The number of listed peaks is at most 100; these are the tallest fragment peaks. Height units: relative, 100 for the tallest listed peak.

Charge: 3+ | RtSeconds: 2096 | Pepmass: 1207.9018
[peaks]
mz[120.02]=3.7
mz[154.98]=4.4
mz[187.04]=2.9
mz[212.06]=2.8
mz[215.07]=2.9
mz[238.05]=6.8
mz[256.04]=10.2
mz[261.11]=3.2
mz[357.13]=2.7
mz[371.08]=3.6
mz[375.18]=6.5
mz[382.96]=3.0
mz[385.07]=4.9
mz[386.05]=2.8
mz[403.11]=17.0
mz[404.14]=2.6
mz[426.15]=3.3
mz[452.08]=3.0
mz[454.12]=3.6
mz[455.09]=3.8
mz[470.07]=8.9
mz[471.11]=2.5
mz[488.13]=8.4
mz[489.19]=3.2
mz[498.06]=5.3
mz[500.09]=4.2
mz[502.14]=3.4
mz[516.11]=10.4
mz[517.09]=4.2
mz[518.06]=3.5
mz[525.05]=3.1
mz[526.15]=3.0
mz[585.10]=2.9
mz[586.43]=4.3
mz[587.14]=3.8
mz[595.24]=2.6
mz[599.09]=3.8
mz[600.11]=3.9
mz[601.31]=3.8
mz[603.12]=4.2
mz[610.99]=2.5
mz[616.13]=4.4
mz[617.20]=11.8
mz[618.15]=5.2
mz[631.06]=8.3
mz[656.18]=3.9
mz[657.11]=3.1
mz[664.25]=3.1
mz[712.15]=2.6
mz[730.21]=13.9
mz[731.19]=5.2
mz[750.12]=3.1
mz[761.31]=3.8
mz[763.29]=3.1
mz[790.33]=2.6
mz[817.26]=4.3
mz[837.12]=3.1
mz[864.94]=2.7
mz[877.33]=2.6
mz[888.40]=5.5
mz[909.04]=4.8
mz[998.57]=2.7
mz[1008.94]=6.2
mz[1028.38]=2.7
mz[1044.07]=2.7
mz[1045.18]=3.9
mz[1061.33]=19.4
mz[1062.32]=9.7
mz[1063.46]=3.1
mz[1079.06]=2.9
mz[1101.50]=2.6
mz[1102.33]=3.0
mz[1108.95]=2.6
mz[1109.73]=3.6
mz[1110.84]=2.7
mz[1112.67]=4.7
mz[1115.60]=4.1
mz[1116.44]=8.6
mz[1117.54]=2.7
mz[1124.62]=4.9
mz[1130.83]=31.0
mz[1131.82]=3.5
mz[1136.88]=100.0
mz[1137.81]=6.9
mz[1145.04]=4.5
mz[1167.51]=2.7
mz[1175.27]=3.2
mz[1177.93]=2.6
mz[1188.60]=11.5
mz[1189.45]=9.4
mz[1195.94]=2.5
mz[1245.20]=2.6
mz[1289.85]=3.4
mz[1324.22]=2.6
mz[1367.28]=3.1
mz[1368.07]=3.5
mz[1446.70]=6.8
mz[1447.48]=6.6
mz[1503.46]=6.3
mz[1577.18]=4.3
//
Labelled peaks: 403.11 [y5]; 502.14 [y6]; 616.13 [y7]; 763.29 [y8]; 1061.33 [y11]; 1189.45 [y12]; 1145.04 [y23²⁺]; 1188.60 [y24²⁺]; 1446.70 [y30²⁺]; 1136.88 [y35³⁺]; 470.07 [b5]; 617.20 [b6]; 730.21 [b7]; 817.26 [b8]; 888.40 [b9]; 488.13 [b10²⁺]; 385.07 [y5-H2O]; 452.08 [b5-H2O]; 1028.38 [b11-H2O]; 187.04 [a2]; 120.02 [imm F]; 404.14 [y5+i]; 471.11 [b5+i]; 618.15 [b6+i]; 731.19 [b7+i]; 1062.32 [y11+i]
Best candidate: VDPGTFLSASASLSAMAAESGGDFYKPNSFNVGGGGR
How sure: 99%
Modified residues: none
Precursor mass error: -0.2 ppm
Matched intensity: 46%
Backbone bonds with an ion: 15 of 36
Measured neutral mass: 3620.684 Da

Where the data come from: Organisms in this study: Drosophila melanogaster and Homo sapiens. Sample conditions: strain: S2. The proteins were cleaved with trypsin. Acquisition was done on Orbitrap Fusion. Fragment masses are of low resolution, good to about 0.5 m/z.